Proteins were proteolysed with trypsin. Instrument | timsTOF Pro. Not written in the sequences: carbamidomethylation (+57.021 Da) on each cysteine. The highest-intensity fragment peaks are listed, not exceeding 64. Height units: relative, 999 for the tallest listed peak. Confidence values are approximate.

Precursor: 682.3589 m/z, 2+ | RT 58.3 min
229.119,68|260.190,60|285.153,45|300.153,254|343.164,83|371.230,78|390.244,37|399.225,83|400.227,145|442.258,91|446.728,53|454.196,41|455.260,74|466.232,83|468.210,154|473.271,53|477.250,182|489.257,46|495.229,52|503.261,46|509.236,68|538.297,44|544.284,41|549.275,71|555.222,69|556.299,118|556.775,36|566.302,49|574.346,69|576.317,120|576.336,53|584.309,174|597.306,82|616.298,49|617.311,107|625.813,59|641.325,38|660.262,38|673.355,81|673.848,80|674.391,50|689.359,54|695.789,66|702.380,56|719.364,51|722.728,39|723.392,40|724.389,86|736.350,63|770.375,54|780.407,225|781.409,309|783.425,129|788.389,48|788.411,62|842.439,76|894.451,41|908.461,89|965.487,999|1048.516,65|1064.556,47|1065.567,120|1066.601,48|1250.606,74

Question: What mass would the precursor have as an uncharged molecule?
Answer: From (m/z − 1.00728) × 2 we get 1362.703 Da.

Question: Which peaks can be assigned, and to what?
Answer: 477.250 (y4) | 576.317 (y5 +V) | 723.392 (y6 +F) | 780.407 (y7 +G) | 908.461 (y8 +Q) | 965.487 (y9 +G) | 1064.556 (y10 +V) | 597.306 (y11++ +E) | 1250.606 (y12 +G) | 625.813 (y12++) | 300.153 (b3 +LGE) | 399.225 (b4 +V) | 584.309 (b6 +GQ) | 641.325 (b7 +G) | 788.389 (b8 +F) | 617.311 (y12-NH3++) | 566.302 (b6-H2O) | 770.375 (b8-H2O) | 371.230 (a4) | 673.355 (parent-H2O++) | 673.848 (parent-NH3++) | 229.119 (int. EV) | 343.164 (int. GEVG)

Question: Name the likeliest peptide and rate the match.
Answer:
1. LGEVGQGFVQAMK	0.99